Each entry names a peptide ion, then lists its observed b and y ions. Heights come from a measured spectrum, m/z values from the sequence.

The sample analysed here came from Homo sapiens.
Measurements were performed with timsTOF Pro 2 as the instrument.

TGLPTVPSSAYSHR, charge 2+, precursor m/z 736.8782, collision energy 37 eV
470.261	42	b5+
562.273	34	y4+
569.329	8	b6+
633.310	36	y5+
720.342	16	y6+
753.414	24	b8+
807.374	21	y7+
904.427	100	y8+
1003.496	33	y9+
1104.543	25	y10+
1201.596	19	y11+
1298.638	18	b13+

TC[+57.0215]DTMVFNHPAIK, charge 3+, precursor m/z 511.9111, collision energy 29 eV
262.086	10	b2+
331.234	36	y3+
377.113	54	b3+
413.732	12	y7++
428.287	25	y4+
463.266	37	y8++
478.160	32	b4+
528.787	38	y9++
565.346	17	y5+
579.310	100	y10++
609.201	19	b5+
636.824	28	y11++
679.389	38	y6+
708.269	28	b6+
716.839	23	y12++
826.457	22	y7+
925.525	34	y8+
969.380	21	b8+
1056.566	19	y9+
1157.614	17	y10+

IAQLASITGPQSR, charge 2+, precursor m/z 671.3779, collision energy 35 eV
313.187	98	b3+
426.271	42	b4+
487.262	59	y4+
497.308	44	b5+
544.284	63	y5+
645.331	88	y6+
758.416	40	y7+
845.448	49	y8+
855.493	34	b9+
916.485	100	y9+
1029.569	33	y10+
1157.627	22	y11+
1167.637	23	b12+

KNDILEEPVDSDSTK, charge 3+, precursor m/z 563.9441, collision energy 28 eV
335.193	29	y3+
358.172	49	b3+
424.703	59	y8++
450.219	49	y4+
471.256	29	b4+
537.251	60	y5+
584.340	21	b5+
610.288	48	y11++
652.278	53	y6+
713.383	100	b6+
751.347	41	y7+
842.425	41	b7+
848.400	29	y8+
1106.485	24	y10+

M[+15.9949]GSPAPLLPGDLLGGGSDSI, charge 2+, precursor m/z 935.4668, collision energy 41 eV
334.161	49	y3+
460.186	43	b5+
535.236	32	y6+
557.239	41	b6+
592.257	55	y7+
670.323	59	b7+
705.341	42	y8+
783.407	100	b8+
818.425	23	y9+
990.474	40	y11+
1052.508	24	b11+
1087.527	51	y12+
1165.592	32	b12+
1200.611	12	y13+
1278.676	44	b13+
1410.747	36	y15+

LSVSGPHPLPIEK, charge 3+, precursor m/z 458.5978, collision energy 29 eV
276.155	63	y2+
486.292	55	y4+
493.277	34	b10++
494.285	66	y9++
537.801	89	y10++
587.335	38	y11++
630.851	59	y12++
678.357	27	b7+
696.429	100	y6+
775.410	61	b8+
833.488	25	y7+
888.494	19	b9+
930.541	29	y8+
985.547	29	b10+
987.562	26	y9+
1074.594	15	y10+

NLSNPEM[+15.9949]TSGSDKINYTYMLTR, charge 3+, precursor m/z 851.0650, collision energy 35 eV
228.134	59	b2+
315.166	46	b3+
429.209	48	b4+
520.291	50	y4+
745.843	100	b14++
752.877	81	y12++
784.402	28	y6+
802.340	10	b7+
824.904	59	y14++
875.427	46	y15++
903.388	28	b8+
947.466	12	y7+
948.945	47	y16++
1061.508	15	y8+
1061.993	47	y18++
1119.014	27	y19++
1162.530	40	y20++
1302.688	16	y10+

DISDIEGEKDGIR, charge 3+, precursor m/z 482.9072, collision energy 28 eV
345.224	54	y3+
387.709	38	y7++
452.230	54	y8++
460.251	100	y4+
508.772	37	y9++
588.346	13	y5+
609.802	80	y11++
666.344	56	y12++
717.389	22	y6+
774.410	22	y7+
903.453	25	y8+
1016.537	8	y9+

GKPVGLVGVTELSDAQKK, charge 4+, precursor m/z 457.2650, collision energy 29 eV
275.208	73	y2+
403.266	100	y3+
439.266	37	b5+
474.303	91	y4+
510.272	61	y9++
552.350	42	b6+
588.317	80	y11++
589.330	69	y5+
676.362	57	y6+
708.440	41	b8+
789.446	60	y7+
807.509	55	b9+
918.489	43	y8+
1019.537	42	y9+
1037.599	42	b11+

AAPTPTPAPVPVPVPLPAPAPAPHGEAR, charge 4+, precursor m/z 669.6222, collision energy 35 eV
341.182	58	b4+
369.188	68	y7++
417.714	81	y8++
501.759	70	y10++
537.278	59	y11++
569.279	81	y5+
585.804	84	y12++
642.346	100	y13++
666.332	41	y6+
690.873	44	y14++
707.372	55	b8+
737.369	46	y7+
788.933	35	y16++
834.422	49	y8+
886.994	50	y18++
903.493	47	b10+
905.459	34	y9+
1000.546	36	b11+
1002.512	20	y10+
1099.615	42	b12+
1170.601	35	y12+
1295.736	48	b14+
1380.738	53	y14+

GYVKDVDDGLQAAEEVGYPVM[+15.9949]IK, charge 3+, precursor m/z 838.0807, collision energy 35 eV
302.180	41	y5++
320.160	40	b3+
407.232	66	y3+
448.255	32	b4+
461.757	3	y8++
506.301	43	y4+
526.278	59	y9++
563.282	40	b5+
595.788	34	b11++
603.353	100	y5+
626.318	39	y11++
631.307	30	b12++
661.837	53	y12++
662.351	32	b6+
666.825	42	b13++
725.866	35	y13++
731.346	44	b14++
766.417	40	y6+
777.378	22	b7+
795.868	44	b15++
823.438	56	y7+
845.402	41	b16++
873.913	67	b17++
892.405	28	b8+
922.507	42	y8+
949.426	22	b9+
955.444	35	b18++
1051.549	26	y9+
1053.505	36	b20++
1062.510	24	b10+
1180.592	29	y10+
1183.565	19	b22++
1190.569	21	b11+
1251.629	9	y11+
1261.606	18	b12+
1322.666	18	y12+